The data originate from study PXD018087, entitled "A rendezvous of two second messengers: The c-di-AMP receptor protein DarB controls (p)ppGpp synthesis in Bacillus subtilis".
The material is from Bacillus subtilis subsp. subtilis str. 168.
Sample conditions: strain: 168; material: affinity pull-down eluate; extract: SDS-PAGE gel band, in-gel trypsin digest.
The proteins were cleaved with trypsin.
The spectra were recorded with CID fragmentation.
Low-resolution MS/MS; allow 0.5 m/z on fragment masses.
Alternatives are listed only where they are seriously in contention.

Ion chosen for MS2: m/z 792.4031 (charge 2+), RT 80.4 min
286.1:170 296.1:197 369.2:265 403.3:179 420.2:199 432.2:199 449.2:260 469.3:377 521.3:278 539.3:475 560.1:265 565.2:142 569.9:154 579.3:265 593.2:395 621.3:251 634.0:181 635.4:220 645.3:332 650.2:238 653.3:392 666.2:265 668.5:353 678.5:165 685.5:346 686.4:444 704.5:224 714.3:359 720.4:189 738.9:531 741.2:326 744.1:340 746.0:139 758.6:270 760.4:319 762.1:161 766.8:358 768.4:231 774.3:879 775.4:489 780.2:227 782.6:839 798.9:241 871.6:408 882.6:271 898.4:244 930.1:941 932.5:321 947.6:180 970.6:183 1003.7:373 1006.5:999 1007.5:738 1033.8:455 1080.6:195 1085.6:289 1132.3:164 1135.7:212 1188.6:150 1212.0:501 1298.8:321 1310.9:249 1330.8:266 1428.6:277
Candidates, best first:
1. EGVYEPQLFTVSSK (highly likely)
Modifications: none | Formula: C72H110N16O24 | Monoisotopic mass: 1582.7879 Da | Precursor error: +2.4 ppm | Matched intensity: 19% | Backbone bonds with an ion: 6 of 13 | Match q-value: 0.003 | Organism: Bacillus subtilis | Measured neutral mass: 1582.792 Da
Fragment ions: 420.2 -> y4, 521.3 -> y5, 668.5 -> y6, 1006.5 -> y9, 1135.7 -> y10, 1298.8 -> y11, 286.1 -> b3, 449.2 -> b4, 403.3 -> y4-NH3, 898.4 -> b8-H2O, 1007.5 -> y9 M+1